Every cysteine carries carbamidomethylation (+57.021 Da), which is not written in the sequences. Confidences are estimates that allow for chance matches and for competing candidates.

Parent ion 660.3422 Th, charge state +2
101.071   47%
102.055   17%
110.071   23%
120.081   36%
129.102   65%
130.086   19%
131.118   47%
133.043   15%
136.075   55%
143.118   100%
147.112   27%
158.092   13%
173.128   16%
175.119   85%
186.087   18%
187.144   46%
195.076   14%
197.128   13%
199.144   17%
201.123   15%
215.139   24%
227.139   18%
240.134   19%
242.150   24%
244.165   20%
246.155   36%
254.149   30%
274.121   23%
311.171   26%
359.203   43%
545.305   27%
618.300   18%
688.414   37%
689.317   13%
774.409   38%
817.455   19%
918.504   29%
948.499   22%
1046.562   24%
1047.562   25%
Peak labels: 175.119 -> y1 +R | 688.414 -> y6 | 817.455 -> y7 +E | 918.504 -> y8 +T | 1046.562 -> y9 +Q | 274.121 -> b2 +LC | 158.092 -> y1-NH3 | 101.071 -> imm. Q | 102.055 -> imm. E | 120.081 -> imm. F | 133.043 -> imm. C(cam) | 1047.562 -> y9 iso1
Candidate: LCQTEGPFLVR, 99%
PTMs: only the fixed ones
Molecular formula: C58H94N16O17S
Precursor error: -0.4 ppm
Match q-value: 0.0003
Protein: Sodium- and chloride-dependent taurine transporter (SLC6A6, P31641)
Species: Homo sapiens

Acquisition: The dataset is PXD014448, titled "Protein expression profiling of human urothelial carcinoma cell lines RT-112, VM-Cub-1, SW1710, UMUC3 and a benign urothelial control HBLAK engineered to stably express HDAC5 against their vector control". This one is from Homo sapiens. Conditions of this sample: strain: SW1710; material: cultured cells; genotype: HDAC5 overexpression (lentiviral); health: urothelial carcinoma; medium: DMEM GlutaMAX with 10% fetal calf serum. Digestion was done with trypsin. Fragmentation: HCD; instrument: Q Exactive.